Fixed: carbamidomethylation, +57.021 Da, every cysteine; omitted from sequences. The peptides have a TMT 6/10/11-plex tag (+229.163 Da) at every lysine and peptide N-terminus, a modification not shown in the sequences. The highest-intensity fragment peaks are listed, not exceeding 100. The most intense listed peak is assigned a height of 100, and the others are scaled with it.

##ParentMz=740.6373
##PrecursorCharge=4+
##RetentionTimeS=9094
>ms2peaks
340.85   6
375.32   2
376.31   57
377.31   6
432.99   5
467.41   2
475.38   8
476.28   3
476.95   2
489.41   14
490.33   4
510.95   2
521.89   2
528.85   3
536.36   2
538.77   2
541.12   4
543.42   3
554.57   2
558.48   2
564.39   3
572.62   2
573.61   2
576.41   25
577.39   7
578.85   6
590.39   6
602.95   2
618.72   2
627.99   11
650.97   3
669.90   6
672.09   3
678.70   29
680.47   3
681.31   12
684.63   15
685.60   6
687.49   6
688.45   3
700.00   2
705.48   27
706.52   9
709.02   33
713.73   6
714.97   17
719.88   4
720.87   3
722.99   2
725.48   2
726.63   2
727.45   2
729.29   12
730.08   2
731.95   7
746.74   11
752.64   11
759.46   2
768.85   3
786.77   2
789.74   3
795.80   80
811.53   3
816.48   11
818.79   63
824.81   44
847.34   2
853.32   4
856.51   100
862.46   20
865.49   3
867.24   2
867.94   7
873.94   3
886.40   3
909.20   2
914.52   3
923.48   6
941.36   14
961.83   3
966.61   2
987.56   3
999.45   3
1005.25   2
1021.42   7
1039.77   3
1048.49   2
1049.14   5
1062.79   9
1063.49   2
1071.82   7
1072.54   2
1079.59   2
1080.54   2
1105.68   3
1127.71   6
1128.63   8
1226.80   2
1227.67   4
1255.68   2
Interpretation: EAIHALSSSEDGGHIFCTLESLK
Conf.: very high, 99%
Mods: only the fixed ones
Bond coverage: 9 of 22
Source protein: Telomere length regulation protein TEL2 homolog (TELO2, Q9Y4R8)
Residues: 14-36
Measured neutral mass: 2958.520 Da
Stretches of unproven order: E1-I3, A5-F16
Peak identities: [(376.31, "y1+"), (489.41, "y2+"), (576.41, "y3+"), (705.48, "y4+"), (1079.59, "y7+"), (543.42, "b3+"), (680.47, "b4+"), (941.36, "b16++"), (681.31, "b17+++"), (714.97, "b18+++"), (752.64, "b19+++"), (824.81, "b21+++"), (687.49, "y4-H2O+"), (1062.79, "b18-H2O++"), (627.99, "b10++ or b16+++"), (795.80, "y12++ or b20+++"), (818.79, "y5+ or b21-H2O+++"), (377.31, "y1+ isotope"), (490.33, "y2+ isotope"), (577.39, "y3+ isotope"), (706.52, "y4+ isotope")]

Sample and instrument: The sample material stems from Homo sapiens. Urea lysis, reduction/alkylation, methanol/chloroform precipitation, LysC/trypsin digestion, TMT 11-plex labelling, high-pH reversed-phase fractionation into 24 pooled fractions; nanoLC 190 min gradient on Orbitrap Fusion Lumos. Sample conditions: run type: fraction series; strain: Jurkat; material: cells; health: T-cell acute lymphoblastic leukemia cell line; time: 4 hours; tmt channels: vehicle (DMSO) x3, ALV1 1 µM, ALV2 1 µM; fraction: 3. The protease used was trypsin. Instrument and fragmentation method: Orbitrap Fusion Lumos, CID. Fragment m/z values are accurate only to about 0.5.